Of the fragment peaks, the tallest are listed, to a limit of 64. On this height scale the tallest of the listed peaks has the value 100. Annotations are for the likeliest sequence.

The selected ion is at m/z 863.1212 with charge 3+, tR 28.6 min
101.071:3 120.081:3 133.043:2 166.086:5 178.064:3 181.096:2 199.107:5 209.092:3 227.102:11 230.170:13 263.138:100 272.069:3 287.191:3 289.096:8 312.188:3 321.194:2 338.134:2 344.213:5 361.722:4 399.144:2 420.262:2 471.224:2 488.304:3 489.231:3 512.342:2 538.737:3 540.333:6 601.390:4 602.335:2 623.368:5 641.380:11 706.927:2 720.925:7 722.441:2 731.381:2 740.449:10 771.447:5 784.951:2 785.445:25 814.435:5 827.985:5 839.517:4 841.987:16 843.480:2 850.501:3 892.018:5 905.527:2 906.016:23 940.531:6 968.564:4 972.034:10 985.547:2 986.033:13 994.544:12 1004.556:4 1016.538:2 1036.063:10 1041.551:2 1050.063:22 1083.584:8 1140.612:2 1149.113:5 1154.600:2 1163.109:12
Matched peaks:
y(1) +F	166.086
y(2) +P	263.138
y(4) +PE	489.231
b(1) +(tmt)-G	287.191
b(2) +G	344.213
b(4) +PV	540.333
b(5) +T	641.380
b(6) +V	740.449
b(7) +V	839.517
b(8) +E	968.564
b(9) +D	1083.584
b(10)^2+ +K(tmt)	720.925
b(11)^2+ +E	785.445
b(12)^2+ +L	841.987
b(13)^2+ +Q	906.016
b(14)^2+ +C(cam)	986.033
b(15)^2+ +Q	1050.063
b(17)^2+ +PE	1163.109
y(4)-H2O	471.224
b(5)-H2O	623.368
b(6)-H2O	722.441
b(15)-NH3^2+	1041.551
b(17)-NH3^2+	1154.600
int PE-CO	199.107
int PE-H2O	209.092
int PE	227.102
int QC(cam)	289.096
int EDK(tmt)	602.335
immonium Q	101.071
immonium F	120.081
immonium C(cam)	133.043
whole tag	230.170
Top hit: (tmt)-GGPVTVVEDK(tmt)ELQC(cam)QPEPF (0.99)
Theoretical neutral mass: 2586.3405 Da; Mass error: +0.5 ppm; Matched intensity: 74%; Bond coverage: 16 of 18; Protein's organism: Gallus gallus; Precursor neutral mass: 2586.342 Da; Residues whose order the peaks leave open: P3-V4, P16-E17

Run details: Source species: Gallus gallus. Sample details: strain: specific-pathogen-free chicken; material: bursa of Fabricius; fraction: 5. Cleavage enzyme: trypsin. Acquisition: HCD on Q Exactive Plus.